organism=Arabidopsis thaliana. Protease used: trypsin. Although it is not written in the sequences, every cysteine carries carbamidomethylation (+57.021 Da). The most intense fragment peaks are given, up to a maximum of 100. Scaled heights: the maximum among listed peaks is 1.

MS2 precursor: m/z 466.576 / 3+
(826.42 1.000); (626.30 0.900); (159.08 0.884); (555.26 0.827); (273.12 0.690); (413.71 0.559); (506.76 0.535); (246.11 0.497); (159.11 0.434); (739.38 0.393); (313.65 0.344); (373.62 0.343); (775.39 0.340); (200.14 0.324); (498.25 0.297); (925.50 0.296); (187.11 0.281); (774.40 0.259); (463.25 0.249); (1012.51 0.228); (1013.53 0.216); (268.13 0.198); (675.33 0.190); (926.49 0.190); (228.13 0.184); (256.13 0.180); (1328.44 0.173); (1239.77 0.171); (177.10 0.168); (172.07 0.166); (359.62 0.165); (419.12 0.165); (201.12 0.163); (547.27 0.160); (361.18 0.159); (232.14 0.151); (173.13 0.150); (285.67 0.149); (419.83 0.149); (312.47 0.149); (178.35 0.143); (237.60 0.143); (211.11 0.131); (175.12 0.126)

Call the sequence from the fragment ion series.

The precursor m/z of 466.576 at charge 3+ translates to a neutral mass of 1396.706 Da.

Series: y; read from: C-terminus; start: water plus a proton (19.018):
y1 175.12: +156.10 = R
y2 232.14: +57.02 = G
y3 361.18: +129.04 = E
y4 498.25: +137.07 = H
y5 555.26: +57.01 = G
y6 626.30: +71.04 = A
y7 739.38: +113.08 = L/I
y8 826.42: +87.04 = S
y? 1012.51: +186.09 = a gap consistent with W, or S + V
MH+ minus the last y ion: 385.20 = an open gap

Take a proton (1.007) as the start and read the b series from the N-terminus:
b2 159.08: +158.07 = a gap consistent with A + S, or G + T
b3 273.12: +114.04 = N

The complement of y 1012.51 lies 113.09 from b 273.12: L/I

Partial sequence: [158.07 Da]NL[186.09 Da]SLAGHEGR. L = Leu or Ile.

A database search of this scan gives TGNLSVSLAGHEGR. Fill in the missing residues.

158.07 = TG (calculated 158.069)
186.09 = SV (calculated 186.100)
Calculated mass 1396.706 Da; observed 1396.706 Da.

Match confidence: secure, 99%
Labelled peaks: 826.42 y8, 626.30 y6, 159.08 b2, 555.26 y5, 273.12 b3, 413.71 y8++, 506.76 y10++, 159.11 internal SV-CO, 739.38 y7, 313.65 y6++, 200.14 internal NL-CO, 498.25 y4, 187.11 internal SV, 463.25 y9++, 1012.51 y10, 228.13 internal NL, 172.07 internal GN, 201.12 internal LS, 361.18 y3, 232.14 y2, 173.13 internal LS-CO, 175.12 y1